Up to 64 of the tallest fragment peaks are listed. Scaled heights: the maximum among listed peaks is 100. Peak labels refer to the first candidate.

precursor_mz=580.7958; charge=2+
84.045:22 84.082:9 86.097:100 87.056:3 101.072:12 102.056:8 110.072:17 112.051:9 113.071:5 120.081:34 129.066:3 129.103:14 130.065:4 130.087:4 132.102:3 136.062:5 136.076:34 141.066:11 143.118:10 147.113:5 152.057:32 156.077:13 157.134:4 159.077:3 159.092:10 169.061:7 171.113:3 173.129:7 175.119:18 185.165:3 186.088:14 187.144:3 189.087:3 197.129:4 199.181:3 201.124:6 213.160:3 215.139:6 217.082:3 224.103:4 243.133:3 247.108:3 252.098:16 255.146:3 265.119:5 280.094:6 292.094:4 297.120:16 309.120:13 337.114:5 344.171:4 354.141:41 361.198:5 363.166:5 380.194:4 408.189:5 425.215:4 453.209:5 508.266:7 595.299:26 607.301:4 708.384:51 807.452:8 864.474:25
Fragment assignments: y1 +R at 175.119, y5 at 595.299, y7 +LV at 807.452, b2 +TD at 217.082, b3 +H at 354.141, a2 at 189.087, imm E-H2O at 84.045, imm L/I at 86.097, imm E at 102.056, imm H at 110.072
Top hit: TDHLVHPEGR (prob. 0.60); or TDHVLHPEGR (prob. 0.20)
The peaks leave doubt about the order of one residue pair.
Precursor neutral mass: 1159.577 Da

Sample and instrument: Derived from Mus musculus. Sample conditions: strain: NOD; material: pancreatic islets. Digestion enzyme: trypsin. Instrument for these spectra: timsTOF. Where isotope peaks gave a fragment's charge, it was converted to its singly charged m/z.